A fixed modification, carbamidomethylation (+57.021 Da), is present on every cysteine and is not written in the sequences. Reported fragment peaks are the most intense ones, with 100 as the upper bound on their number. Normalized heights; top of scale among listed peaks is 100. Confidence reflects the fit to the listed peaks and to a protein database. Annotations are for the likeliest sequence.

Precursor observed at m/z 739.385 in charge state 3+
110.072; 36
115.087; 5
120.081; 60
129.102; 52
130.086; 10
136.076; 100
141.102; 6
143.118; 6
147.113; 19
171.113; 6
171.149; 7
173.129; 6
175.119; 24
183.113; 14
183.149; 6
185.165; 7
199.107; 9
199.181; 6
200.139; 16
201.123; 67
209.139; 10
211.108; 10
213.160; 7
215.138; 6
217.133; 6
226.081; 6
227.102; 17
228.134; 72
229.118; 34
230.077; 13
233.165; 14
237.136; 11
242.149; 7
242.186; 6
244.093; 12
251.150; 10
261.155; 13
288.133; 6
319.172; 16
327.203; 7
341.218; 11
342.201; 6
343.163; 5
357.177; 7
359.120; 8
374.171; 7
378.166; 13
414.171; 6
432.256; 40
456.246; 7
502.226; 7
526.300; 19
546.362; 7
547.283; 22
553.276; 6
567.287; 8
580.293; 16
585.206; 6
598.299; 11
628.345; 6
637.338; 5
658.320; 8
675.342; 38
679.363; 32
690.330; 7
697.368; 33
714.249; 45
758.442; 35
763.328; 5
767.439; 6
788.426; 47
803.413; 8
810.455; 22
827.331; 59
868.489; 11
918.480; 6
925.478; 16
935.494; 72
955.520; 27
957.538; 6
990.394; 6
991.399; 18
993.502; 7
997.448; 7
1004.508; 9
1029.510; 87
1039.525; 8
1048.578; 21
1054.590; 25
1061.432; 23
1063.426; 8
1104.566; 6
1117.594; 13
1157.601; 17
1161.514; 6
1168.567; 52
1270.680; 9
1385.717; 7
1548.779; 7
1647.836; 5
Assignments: 175.12 y1, 319.17 y3, 432.26 y4, 547.28 y5, 675.34 y6, 788.43 y7, 935.49 y8, 1048.58 y9, 237.14 b2, 598.30 b5, 697.37 b6, 810.46 b7, 925.48 b8, 1039.53 b9, 1168.57 b10, 658.32 y6-NH3, 580.29 b5-H2O, 679.36 b6-H2O, 1104.57 b10-CH4SO, 209.14 a2, 343.16 internal IDN, 357.18 internal NEL, 359.12 internal DNE, 110.07 imm H, 120.08 imm F
Matches:
1) HVM[+15.9949]LTVIDNELFLQDLGSR (99%)
Bonds covered: 14 of 18; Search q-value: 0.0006

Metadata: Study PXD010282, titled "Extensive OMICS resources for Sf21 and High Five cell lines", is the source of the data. Species in the dataset: Spodoptera frugiperda and Trichoplusia ni. Sample details: strain: Sf21; material: cells; extract: tryptic peptides, high pH reversed-phase prefractionated; method: MaxQuant Andromeda peak list, HCD FTMS. For digestion, trypsin was used. Note that fragments of known charge are reported as if singly charged.